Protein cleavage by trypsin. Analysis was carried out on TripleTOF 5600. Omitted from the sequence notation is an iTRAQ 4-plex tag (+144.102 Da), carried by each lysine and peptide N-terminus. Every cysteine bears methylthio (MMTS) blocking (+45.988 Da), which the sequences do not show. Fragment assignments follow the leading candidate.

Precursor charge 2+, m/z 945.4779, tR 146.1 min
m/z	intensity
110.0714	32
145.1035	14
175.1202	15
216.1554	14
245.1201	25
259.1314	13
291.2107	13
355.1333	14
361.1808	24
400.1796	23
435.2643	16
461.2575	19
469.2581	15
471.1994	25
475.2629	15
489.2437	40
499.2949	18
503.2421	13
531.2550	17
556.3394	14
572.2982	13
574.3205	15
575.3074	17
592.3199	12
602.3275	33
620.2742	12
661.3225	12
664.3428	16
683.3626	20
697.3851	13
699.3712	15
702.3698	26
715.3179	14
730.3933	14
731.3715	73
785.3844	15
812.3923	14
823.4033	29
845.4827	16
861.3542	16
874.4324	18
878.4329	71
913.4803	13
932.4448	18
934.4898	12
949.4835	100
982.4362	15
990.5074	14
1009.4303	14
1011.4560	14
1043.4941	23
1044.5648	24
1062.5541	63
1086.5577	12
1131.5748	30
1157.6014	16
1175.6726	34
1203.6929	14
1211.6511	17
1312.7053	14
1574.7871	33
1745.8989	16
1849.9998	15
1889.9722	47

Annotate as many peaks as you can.
| m/z | ion |
|---|---|
| 715.3179 | y(6) |
| 361.1808 | b(2) |
| 489.2437 | b(3) |
| 602.3275 | b(4) |
| 731.3715 | b(5) |
| 878.4329 | b(6) |
| 949.4835 | b(7) |
| 1062.5541 | b(8) |
| 1312.7053 | b(10) |
| 730.3933 | b(11) 2+ |
| 1574.7871 | b(12) |
| 932.4448 | b(7)-NH3 |
| 1044.5648 | b(8)-H2O |
| 471.1994 | int(HFDA) |
| 110.0714 | immonium H |

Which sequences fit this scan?
SEQLEFALLHFDAPE
Probability correct: 99%